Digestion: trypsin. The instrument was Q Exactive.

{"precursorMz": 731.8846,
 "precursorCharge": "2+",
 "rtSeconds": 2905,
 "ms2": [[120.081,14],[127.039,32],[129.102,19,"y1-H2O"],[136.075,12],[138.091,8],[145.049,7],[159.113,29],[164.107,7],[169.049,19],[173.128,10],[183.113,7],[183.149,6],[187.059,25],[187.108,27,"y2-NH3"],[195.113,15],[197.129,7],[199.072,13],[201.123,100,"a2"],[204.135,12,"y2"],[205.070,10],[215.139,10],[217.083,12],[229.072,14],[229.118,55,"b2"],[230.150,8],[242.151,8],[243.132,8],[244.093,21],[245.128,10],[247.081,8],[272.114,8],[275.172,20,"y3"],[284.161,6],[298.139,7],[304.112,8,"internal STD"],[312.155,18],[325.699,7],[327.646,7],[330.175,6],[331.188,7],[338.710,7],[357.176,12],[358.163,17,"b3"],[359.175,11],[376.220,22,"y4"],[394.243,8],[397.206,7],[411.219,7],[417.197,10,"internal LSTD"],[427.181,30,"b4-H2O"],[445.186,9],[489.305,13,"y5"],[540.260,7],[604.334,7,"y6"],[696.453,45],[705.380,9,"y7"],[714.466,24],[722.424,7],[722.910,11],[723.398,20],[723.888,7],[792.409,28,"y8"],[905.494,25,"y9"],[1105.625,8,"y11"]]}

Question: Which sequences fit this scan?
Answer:
1) DLESILSTDLTAGK (prob. 99%)

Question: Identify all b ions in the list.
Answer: b2 and b3.

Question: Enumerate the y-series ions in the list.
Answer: y2, y3, y4, y5, y6, y7, y8, y9 and y11.